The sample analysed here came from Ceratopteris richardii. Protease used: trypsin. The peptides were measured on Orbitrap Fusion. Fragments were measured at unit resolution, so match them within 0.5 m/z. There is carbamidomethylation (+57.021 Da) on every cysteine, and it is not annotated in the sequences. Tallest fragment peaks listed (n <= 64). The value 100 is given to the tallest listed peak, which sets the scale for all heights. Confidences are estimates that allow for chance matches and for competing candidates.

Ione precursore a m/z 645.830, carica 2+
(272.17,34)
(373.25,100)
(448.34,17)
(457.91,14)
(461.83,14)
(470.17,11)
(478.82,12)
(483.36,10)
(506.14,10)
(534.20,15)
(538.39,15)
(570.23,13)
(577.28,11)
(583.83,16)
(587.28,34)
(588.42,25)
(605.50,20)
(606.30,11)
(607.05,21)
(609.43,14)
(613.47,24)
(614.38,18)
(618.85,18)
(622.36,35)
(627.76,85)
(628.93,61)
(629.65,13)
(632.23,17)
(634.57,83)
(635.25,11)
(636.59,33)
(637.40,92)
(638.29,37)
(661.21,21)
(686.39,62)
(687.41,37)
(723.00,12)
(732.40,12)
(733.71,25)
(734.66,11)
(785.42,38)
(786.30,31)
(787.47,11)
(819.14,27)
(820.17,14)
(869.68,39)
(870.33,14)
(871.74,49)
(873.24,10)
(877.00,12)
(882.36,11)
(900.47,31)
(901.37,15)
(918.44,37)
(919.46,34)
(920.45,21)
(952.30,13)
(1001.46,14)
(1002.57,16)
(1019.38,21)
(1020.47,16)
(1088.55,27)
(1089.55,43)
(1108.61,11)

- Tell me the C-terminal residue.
  Arginine, i.e. R.

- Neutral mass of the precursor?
  Evaluating 2 × (m/z − 1.00728) gives 1289.645 Da.

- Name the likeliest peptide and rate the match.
  TTSSEVVDVTPR
How sure: 0.99

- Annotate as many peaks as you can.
  272.17 y2; 373.25 y3; 457.91 y8^2; 506.14 b5; 577.28 a6; 587.28 y5; 636.59 precursor-H2O^2; 686.39 y6; 785.42 y7; 900.47 b9-H2O; 901.37 b9-H2O iso1; 918.44 b9; 1001.46 y9 or b10-H2O; 1019.38 b10; 1020.47 b10 iso1; 1088.55 y10

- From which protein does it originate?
  Rhodanese domain-containing protein (KP509_05G078000, A0A8T2UQ94), residues 411 to 422.

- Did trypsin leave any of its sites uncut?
  No, none.

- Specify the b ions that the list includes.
  b5, b9 and b10.